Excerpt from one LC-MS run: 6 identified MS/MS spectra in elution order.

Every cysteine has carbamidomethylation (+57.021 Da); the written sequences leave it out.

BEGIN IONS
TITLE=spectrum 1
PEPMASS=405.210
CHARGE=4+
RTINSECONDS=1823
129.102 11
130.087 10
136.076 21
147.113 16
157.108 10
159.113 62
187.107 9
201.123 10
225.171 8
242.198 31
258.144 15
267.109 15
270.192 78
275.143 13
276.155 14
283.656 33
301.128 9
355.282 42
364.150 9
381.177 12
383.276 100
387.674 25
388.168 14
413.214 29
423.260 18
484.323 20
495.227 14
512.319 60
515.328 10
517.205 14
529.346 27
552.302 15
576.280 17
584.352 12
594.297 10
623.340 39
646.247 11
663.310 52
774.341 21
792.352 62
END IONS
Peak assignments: 129.102 -> y1-H2O | 130.087 -> y1-NH3 | 136.076 -> Imm-Y | 147.113 -> y1 | 159.113 -> int SV-CO | 187.107 -> int SV | 242.198 -> a2 | 258.144 -> y2-H2O | 267.109 -> int HE | 270.192 -> b2 | 276.155 -> y2 | 301.128 -> int YH | 355.282 -> a3 | 383.276 -> b3 | 387.674 -> y6-H2O^2 | 388.168 -> y6-NH3^2 | 413.214 -> y3 | 484.323 -> a4 | 512.319 -> b4 | 517.205 -> int ESYH | 576.280 -> y4 | 663.310 -> y5 | 774.341 -> y6-H2O | 792.352 -> y6
Sequences that fit:
#1 RLLEQSVESYHEK, probability 99%
Calculated monoisotopic mass: 1616.8158 Da
Share of listed intensity explained: 75%
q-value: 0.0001
Stretches of unproven order: R1-L2, Q5-V7

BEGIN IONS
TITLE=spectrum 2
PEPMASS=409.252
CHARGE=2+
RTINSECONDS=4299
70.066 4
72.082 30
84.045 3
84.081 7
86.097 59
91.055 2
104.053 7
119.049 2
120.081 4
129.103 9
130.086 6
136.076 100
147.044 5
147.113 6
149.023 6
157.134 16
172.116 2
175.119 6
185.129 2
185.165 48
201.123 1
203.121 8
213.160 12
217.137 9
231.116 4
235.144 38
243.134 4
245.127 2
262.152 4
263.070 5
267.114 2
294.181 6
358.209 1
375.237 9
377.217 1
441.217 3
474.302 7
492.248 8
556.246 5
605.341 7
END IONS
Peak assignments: 72.082 -> Imm-V | 86.097 -> Imm-L/I | 104.053 -> Imm-M | 175.119 -> y1 | 185.165 -> a2 | 201.123 -> int IS | 203.121 -> int VM-CO | 213.160 -> b2 | 231.116 -> int VM | 245.127 -> y2-NH3 | 262.152 -> y2 | 358.209 -> y3-NH3 | 375.237 -> y3 | 474.302 -> y4 | 605.341 -> y5
Sequences that fit:
#1 LVMVISR, probability 99%
Calculated monoisotopic mass: 816.4891 Da
Share of listed intensity explained: 45%
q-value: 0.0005
Stretches of unproven order: L1-V2

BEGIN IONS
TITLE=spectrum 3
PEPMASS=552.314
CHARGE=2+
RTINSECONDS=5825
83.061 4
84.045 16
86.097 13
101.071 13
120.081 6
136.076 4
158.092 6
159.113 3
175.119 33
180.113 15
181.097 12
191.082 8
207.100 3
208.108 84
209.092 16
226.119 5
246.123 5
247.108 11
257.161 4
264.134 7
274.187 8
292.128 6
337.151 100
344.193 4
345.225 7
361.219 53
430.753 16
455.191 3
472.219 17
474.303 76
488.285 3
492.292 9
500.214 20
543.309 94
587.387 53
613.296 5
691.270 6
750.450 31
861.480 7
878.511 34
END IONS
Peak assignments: 84.045 -> Imm-Q-NH3 | 86.097 -> Imm-L/I | 101.071 -> a1 | 136.076 -> Imm-Y | 158.092 -> y1-NH3 | 175.119 -> y1 | 208.108 -> b2-H2O | 209.092 -> b2-NH3 | 226.119 -> b2 | 257.161 -> y2-NH3 | 264.134 -> int QY-CO | 274.187 -> y2 | 292.128 -> int QY | 337.151 -> b3-NH3 | 344.193 -> y3-NH3 | 361.219 -> y3 | 430.753 -> y7-H2O^2 | 474.303 -> y4 | 488.285 -> y8^2 | 500.214 -> b4-NH3 | 543.309 -> p-H2O^2 | 587.387 -> y5 | 613.296 -> b5-NH3 | 750.450 -> y6 | 861.480 -> y7-NH3 | 878.511 -> y7
Sequences that fit:
#1 QPQYIISVR, probability 99%
Calculated monoisotopic mass: 1102.6135 Da
Share of listed intensity explained: 87%
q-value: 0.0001
Stretches of unproven order: none

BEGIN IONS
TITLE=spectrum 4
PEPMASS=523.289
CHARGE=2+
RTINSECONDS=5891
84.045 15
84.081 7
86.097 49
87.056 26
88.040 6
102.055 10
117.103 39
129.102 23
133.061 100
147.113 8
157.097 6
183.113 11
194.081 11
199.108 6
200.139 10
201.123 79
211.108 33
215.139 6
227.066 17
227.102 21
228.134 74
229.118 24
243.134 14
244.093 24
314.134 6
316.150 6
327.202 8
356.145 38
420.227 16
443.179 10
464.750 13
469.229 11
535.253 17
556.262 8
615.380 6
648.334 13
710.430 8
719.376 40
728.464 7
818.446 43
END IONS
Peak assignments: 84.045 -> Imm-Q-NH3 | 84.081 -> Imm-K-NH3 | 86.097 -> Imm-L/I | 88.040 -> Imm-D | 129.102 -> y1-H2O | 147.113 -> y1 | 200.139 -> a2 | 211.108 -> b2-NH3 | 228.134 -> b2 | 327.202 -> b3 | 420.227 -> y3 | 464.750 -> y8-H2O^2 | 535.253 -> y4 | 648.334 -> y5 | 719.376 -> y6 | 818.446 -> y7
Sequences that fit:
#1 VQVALDCLK, probability 99%
Calculated monoisotopic mass: 1044.5638 Da
Share of listed intensity explained: 43%
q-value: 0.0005
Stretches of unproven order: V1-Q2, C7-L8

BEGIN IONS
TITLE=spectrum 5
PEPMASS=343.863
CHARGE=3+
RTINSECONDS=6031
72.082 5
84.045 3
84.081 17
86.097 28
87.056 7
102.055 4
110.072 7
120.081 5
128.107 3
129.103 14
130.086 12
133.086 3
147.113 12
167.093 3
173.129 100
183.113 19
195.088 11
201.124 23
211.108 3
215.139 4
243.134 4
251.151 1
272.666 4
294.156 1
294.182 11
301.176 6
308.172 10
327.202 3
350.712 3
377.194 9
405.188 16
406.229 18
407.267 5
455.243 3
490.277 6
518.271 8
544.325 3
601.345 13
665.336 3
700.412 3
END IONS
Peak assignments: 72.082 -> Imm-V | 84.045 -> Imm-E-H2O | 84.081 -> Imm-K-NH3 | 86.097 -> Imm-L/I | 102.055 -> Imm-E | 110.072 -> Imm-H | 120.081 -> Imm-F | 129.103 -> y1-H2O | 130.086 -> y1-NH3 | 147.113 -> y1 | 167.093 -> int GH-CO | 173.129 -> a2 | 183.113 -> b2-H2O | 195.088 -> int GH | 201.124 -> b2 | 215.139 -> int LE-CO | 243.134 -> int LE | 251.151 -> int HI | 272.666 -> y4^2 | 294.156 -> int VGH | 294.182 -> y2 | 301.176 -> y5^2 | 308.172 -> int GHI | 350.712 -> y6^2 | 406.229 -> y7-H2O^2 | 407.267 -> y3 | 455.243 -> int GHIF | 544.325 -> y4 | 601.345 -> y5 | 700.412 -> y6
Sequences that fit:
#1 SLEVGHIFK, probability 99%
Calculated monoisotopic mass: 1028.5655 Da
Share of listed intensity explained: 86%
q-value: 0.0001
Stretches of unproven order: S1-L2

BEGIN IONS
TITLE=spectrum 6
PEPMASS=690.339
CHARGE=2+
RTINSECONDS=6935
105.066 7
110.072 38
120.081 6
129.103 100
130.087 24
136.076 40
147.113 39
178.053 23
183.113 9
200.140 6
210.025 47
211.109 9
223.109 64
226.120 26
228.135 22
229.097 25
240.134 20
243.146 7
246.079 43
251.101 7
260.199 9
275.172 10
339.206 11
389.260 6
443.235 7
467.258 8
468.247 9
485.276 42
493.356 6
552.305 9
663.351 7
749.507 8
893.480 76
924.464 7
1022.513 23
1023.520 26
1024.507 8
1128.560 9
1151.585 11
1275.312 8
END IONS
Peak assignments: 120.081 -> Imm-F | 129.103 -> y1-H2O | 130.087 -> y1-NH3 | 147.113 -> y1 | 200.140 -> y2-H2O | 229.097 -> b2 | 275.172 -> y3 | 663.351 -> y7 | 924.464 -> y9 | 1151.585 -> y11
Sequences that fit:
#1 NNNLNFAM(ox)GLGAK, probability 90%
Calculated monoisotopic mass: 1378.6663 Da
Share of listed intensity explained: 27%
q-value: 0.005
Stretches of unproven order: N3-L4, N5-F6, A7-L10, G11-A12

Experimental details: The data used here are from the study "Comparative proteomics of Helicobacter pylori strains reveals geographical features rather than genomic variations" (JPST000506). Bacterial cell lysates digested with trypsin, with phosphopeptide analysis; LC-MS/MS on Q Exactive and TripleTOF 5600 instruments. Proteins were proteolysed with trypsin.